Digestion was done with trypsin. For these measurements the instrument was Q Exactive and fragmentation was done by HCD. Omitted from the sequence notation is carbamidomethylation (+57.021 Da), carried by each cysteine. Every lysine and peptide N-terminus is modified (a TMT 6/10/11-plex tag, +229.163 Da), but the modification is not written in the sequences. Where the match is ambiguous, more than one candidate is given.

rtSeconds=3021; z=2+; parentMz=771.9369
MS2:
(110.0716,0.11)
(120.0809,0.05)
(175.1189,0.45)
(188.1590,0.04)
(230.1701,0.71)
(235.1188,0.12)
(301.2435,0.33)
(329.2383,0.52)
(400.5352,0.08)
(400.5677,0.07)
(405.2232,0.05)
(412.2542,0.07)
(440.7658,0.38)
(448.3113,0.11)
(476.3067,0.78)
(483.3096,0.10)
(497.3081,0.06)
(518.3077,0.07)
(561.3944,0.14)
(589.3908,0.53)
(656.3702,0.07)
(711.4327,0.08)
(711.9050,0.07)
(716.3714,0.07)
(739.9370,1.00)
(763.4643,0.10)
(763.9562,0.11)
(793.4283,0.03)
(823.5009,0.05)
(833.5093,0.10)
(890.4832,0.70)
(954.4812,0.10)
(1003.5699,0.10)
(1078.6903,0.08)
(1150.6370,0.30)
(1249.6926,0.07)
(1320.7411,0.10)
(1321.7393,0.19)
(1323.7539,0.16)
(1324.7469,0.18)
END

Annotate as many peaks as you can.
y1 +R	175.1189
y8	954.4812
b1 +V	329.2383
b2 +F	476.3067
b3 +I	589.3908
b5 +PH	823.5009
b5++	412.2542
b6++ +G	440.7658
b7++ +L	497.3081
y6-CH4SO	656.3702
y7-CH4SO	793.4283
y8-CH4SO	890.4832
y9-CH4SO	1003.5699
y10-CH4SO	1150.6370
a1	301.2435
a2	448.3113
a3	561.3944
p-CH4SO++	739.9370
internal-PH	235.1188
internal-IPHG	405.2232
internal-PHGLI	518.3077
imm. H	110.0716
imm. F	120.0809
whole tag	230.1701

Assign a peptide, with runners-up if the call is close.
{"VFIPHGLIM(+15.99)DR": "99%"}

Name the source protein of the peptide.
Hypoxanthine-guanine phosphoribosyltransferase (Hprt1, P27605), residues 35 to 45.

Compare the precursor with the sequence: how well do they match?
The deviation from the calculated m/z of 771.9368 is +0.1 ppm.